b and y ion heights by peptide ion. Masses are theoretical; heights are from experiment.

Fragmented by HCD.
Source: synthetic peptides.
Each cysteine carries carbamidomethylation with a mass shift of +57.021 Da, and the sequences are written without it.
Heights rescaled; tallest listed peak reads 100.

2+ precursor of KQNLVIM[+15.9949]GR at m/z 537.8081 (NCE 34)
<peaks>
m/z 175.119, rel_int 61.9, ion y(1)
m/z 232.140, rel_int 19.1, ion y(2)
m/z 257.161, rel_int 28.6, ion b(2)
m/z 371.204, rel_int 14.3, ion b(3)
m/z 379.176, rel_int 19.1, ion y(3)
m/z 484.288, rel_int 14.3, ion b(4)
m/z 492.260, rel_int 61.9, ion y(4)
m/z 583.356, rel_int 9.5, ion b(5)
m/z 591.328, rel_int 61.9, ion y(5)
m/z 696.440, rel_int 4.8, ion b(6)
m/z 704.412, rel_int 28.6, ion y(6)
m/z 818.455, rel_int 95.2, ion y(7)
m/z 946.514, rel_int 100.0, ion y(8)
</peaks>

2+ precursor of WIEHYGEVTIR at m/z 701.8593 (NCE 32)
<peaks>
m/z 175.119, rel_int 38.0, ion y(1)
m/z 288.203, rel_int 8.0, ion y(2)
m/z 300.171, rel_int 13.0, ion b(2)
m/z 389.251, rel_int 8.0, ion y(3)
m/z 429.213, rel_int 8.0, ion b(3)
m/z 487.756, rel_int 65.0, ion y(8)(2+)
m/z 488.319, rel_int 16.0, ion y(4)
m/z 552.278, rel_int 32.0, ion y(9)(2+)
m/z 566.272, rel_int 12.0, ion b(4)
m/z 608.820, rel_int 19.0, ion y(10)(2+)
m/z 617.362, rel_int 6.0, ion y(5)
m/z 674.383, rel_int 98.0, ion y(6)
m/z 729.336, rel_int 9.0, ion b(5)
m/z 837.446, rel_int 100.0, ion y(7)
m/z 974.505, rel_int 44.0, ion y(8)
m/z 1014.468, rel_int 5.0, ion b(8)
m/z 1103.548, rel_int 67.0, ion y(9)
m/z 1216.632, rel_int 5.0, ion y(10)
</peaks>

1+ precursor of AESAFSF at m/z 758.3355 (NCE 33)
<peaks>
m/z 166.086, rel_int 20.0, ion y(1)
m/z 201.087, rel_int 100.0, ion b(2)
m/z 253.118, rel_int 73.8, ion y(2)
m/z 288.119, rel_int 100.0, ion b(3)
m/z 359.156, rel_int 52.3, ion b(4)
m/z 400.187, rel_int 21.5, ion y(3)
m/z 506.225, rel_int 12.3, ion b(5)
m/z 593.257, rel_int 6.2, ion b(6)
</peaks>

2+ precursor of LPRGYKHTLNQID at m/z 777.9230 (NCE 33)
<peaks>
m/z 375.187, rel_int 8.8, ion y(3)
m/z 477.269, rel_int 14.7, ion b(8)(2+)
m/z 533.811, rel_int 26.5, ion b(9)(2+)
m/z 587.330, rel_int 20.6, ion b(5)
m/z 590.833, rel_int 47.1, ion b(10)(2+)
m/z 654.862, rel_int 100.0, ion b(11)(2+)
m/z 711.404, rel_int 52.9, ion b(12)(2+)
m/z 715.425, rel_int 47.1, ion b(6)
m/z 840.421, rel_int 11.8, ion y(7)
m/z 852.484, rel_int 23.5, ion b(7)
m/z 953.532, rel_int 11.8, ion b(8)
m/z 1066.616, rel_int 26.5, ion b(9)
</peaks>

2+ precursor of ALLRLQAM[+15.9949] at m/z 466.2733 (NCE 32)
<peaks>
m/z 166.053, rel_int 100.0, ion y(1)
m/z 185.128, rel_int 34.0, ion b(2)
m/z 237.090, rel_int 53.0, ion y(2)
m/z 298.213, rel_int 2.0, ion b(3)
m/z 348.232, rel_int 4.0, ion b(6)(2+)
m/z 365.149, rel_int 1.0, ion y(3)
m/z 374.213, rel_int 1.0, ion y(6)(2+)
m/z 383.750, rel_int 1.0, ion b(7)(2+)
m/z 430.755, rel_int 2.0, ion y(7)(2+)
m/z 454.314, rel_int 30.0, ion b(4)
m/z 478.233, rel_int 2.0, ion y(4)
m/z 567.398, rel_int 13.0, ion b(5)
m/z 634.334, rel_int 28.0, ion y(5)
m/z 695.456, rel_int 73.0, ion b(6)
m/z 747.418, rel_int 97.0, ion y(6)
m/z 766.493, rel_int 35.0, ion b(7)
m/z 860.502, rel_int 8.0, ion y(7)
</peaks>

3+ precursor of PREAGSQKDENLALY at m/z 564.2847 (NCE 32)
<peaks>
m/z 182.081, rel_int 100.0, ion y(1)
m/z 254.161, rel_int 7.0, ion b(2)
m/z 295.165, rel_int 41.0, ion y(2)
m/z 383.204, rel_int 5.0, ion b(3)
m/z 427.728, rel_int 1.0, ion b(8)(2+)
m/z 454.241, rel_int 7.0, ion b(4)
m/z 485.241, rel_int 9.0, ion b(9)(2+)
m/z 511.262, rel_int 6.0, ion b(5)
m/z 549.762, rel_int 8.0, ion b(10)(2+)
m/z 606.784, rel_int 74.0, ion b(11)(2+)
m/z 619.307, rel_int 3.0, ion y(11)(2+)
m/z 654.825, rel_int 19.0, ion y(12)(2+)
m/z 663.326, rel_int 65.0, ion b(12)(2+)
m/z 698.844, rel_int 78.0, ion b(13)(2+)
m/z 726.353, rel_int 18.0, ion b(7)
m/z 755.386, rel_int 17.0, ion b(14)(2+)
m/z 854.448, rel_int 5.0, ion b(8)
m/z 969.475, rel_int 6.0, ion b(9)
m/z 1098.517, rel_int 2.0, ion b(10)
m/z 1212.560, rel_int 2.0, ion b(11)
m/z 1325.644, rel_int 1.0, ion b(12)
</peaks>

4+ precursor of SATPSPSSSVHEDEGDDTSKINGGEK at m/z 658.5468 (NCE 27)
<peaks>
m/z 147.113, rel_int 2.9, ion y(1)
m/z 159.076, rel_int 40.0, ion b(2)
m/z 260.124, rel_int 38.6, ion b(3)
m/z 390.198, rel_int 5.7, ion y(4)
m/z 416.730, rel_int 1.4, ion y(8)(2+)
m/z 467.254, rel_int 8.6, ion y(9)(2+)
m/z 504.241, rel_int 2.9, ion y(5)
m/z 524.767, rel_int 7.1, ion y(10)(2+)
m/z 577.587, rel_int 5.7, ion y(16)(3+)
m/z 610.791, rel_int 7.1, ion y(12)(2+)
m/z 617.325, rel_int 2.9, ion y(6)
m/z 668.631, rel_int 4.3, ion y(19)(3+)
m/z 675.313, rel_int 5.7, ion y(13)(2+)
m/z 697.642, rel_int 4.3, ion y(20)(3+)
m/z 729.993, rel_int 100.0, ion y(21)(3+)
m/z 732.826, rel_int 5.7, ion y(14)(2+)
m/z 759.003, rel_int 40.0, ion y(22)(3+)
m/z 786.011, rel_int 8.6, ion b(24)(3+)
m/z 791.354, rel_int 92.9, ion y(23)(3+)
m/z 797.347, rel_int 7.1, ion y(15)(2+)
m/z 825.037, rel_int 12.9, ion y(24)(3+)
m/z 832.452, rel_int 2.9, ion y(8)
m/z 865.877, rel_int 7.1, ion y(16)(2+)
m/z 915.411, rel_int 1.4, ion y(17)(2+)
m/z 1002.443, rel_int 2.9, ion y(19)(2+)
m/z 1045.959, rel_int 2.9, ion y(20)(2+)
m/z 1094.485, rel_int 17.1, ion y(21)(2+)
m/z 1138.001, rel_int 4.3, ion y(22)(2+)
m/z 1220.575, rel_int 1.4, ion y(12)
</peaks>

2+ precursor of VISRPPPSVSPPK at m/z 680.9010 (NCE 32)
<peaks>
m/z 147.113, rel_int 6.0, ion y(1)
m/z 213.160, rel_int 7.0, ion b(2)
m/z 244.166, rel_int 26.0, ion y(2)
m/z 300.192, rel_int 1.0, ion b(3)
m/z 341.218, rel_int 100.0, ion y(3)
m/z 417.745, rel_int 2.0, ion b(8)(2+)
m/z 428.250, rel_int 16.0, ion y(4)
m/z 453.258, rel_int 2.0, ion y(9)(2+)
m/z 456.293, rel_int 22.0, ion b(4)
m/z 467.279, rel_int 2.0, ion b(9)(2+)
m/z 510.795, rel_int 4.0, ion b(10)(2+)
m/z 559.322, rel_int 4.0, ion b(11)(2+)
m/z 574.825, rel_int 2.0, ion y(11)(2+)
m/z 607.848, rel_int 1.0, ion b(12)(2+)
m/z 631.367, rel_int 2.0, ion y(12)(2+)
m/z 711.404, rel_int 2.0, ion y(7)
m/z 808.456, rel_int 4.0, ion y(8)
m/z 834.483, rel_int 7.0, ion b(8)
m/z 933.552, rel_int 16.0, ion b(9)
m/z 1020.584, rel_int 69.0, ion b(10)
m/z 1148.642, rel_int 4.0, ion y(11)
</peaks>

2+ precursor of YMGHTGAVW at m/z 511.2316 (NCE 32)
<peaks>
m/z 205.097, rel_int 100.0, ion y(1)
m/z 304.166, rel_int 11.0, ion y(2)
m/z 324.134, rel_int 3.0, ion b(6)(2+)
m/z 489.191, rel_int 11.0, ion b(4)
m/z 590.239, rel_int 10.0, ion b(5)
m/z 647.261, rel_int 10.0, ion b(6)
m/z 718.298, rel_int 80.0, ion b(7)
m/z 727.352, rel_int 9.0, ion y(7)
m/z 817.366, rel_int 38.0, ion b(8)
m/z 858.393, rel_int 6.0, ion y(8)
</peaks>